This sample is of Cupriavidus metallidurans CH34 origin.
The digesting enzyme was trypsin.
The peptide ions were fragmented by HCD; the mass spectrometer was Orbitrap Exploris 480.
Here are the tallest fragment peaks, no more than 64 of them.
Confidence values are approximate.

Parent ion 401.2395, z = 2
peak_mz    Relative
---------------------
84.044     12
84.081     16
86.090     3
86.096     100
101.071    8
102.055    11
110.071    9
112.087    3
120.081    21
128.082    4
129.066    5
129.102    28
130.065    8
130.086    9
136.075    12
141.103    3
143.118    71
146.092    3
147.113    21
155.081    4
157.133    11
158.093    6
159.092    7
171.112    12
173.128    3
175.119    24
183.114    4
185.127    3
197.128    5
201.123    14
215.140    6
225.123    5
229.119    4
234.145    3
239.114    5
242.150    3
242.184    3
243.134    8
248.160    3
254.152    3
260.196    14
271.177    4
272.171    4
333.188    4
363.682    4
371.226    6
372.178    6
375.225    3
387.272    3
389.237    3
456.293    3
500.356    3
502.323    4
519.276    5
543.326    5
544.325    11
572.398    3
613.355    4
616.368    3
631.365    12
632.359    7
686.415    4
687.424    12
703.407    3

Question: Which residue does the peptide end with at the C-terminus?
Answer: Lysine (K)

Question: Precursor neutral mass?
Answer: It comes to 800.464 Da, via (m/z − 1.00728) × 2.

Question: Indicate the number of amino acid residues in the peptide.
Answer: 7 residues long.

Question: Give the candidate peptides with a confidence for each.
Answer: GIEIELK
Probability correct: 98%
Not ruled out: nothing close

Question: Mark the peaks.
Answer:
| m/z | ion |
|---|---|
| 84.044 | Imm-E-H2O |
| 84.081 | Imm-K-NH3 |
| 86.096 | Imm-L/I |
| 102.055 | Imm-E |
| 129.102 | y1-H2O |
| 130.086 | y1-NH3 |
| 143.118 | a2 |
| 147.113 | y1 |
| 171.112 | b2 |
| 215.140 | IE-CO internal |
| 225.123 | IE-H2O internal |
| 242.184 | y2-H2O |
| 243.134 | IE internal |
| 260.196 | y2 |
| 371.226 | y3-H2O |
| 372.178 | EIE internal |
| 389.237 | y3 |
| 502.323 | y4 |
| 613.355 | y5-H2O |
| 631.365 | y5 |

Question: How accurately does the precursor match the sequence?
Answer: The m/z should be 401.2395 in theory, so the error is +0.1 ppm.

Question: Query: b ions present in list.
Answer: b2.

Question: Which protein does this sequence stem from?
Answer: CYTH domain-containing protein (Rmet_3182, Q1LIH2), residues 2 to 8.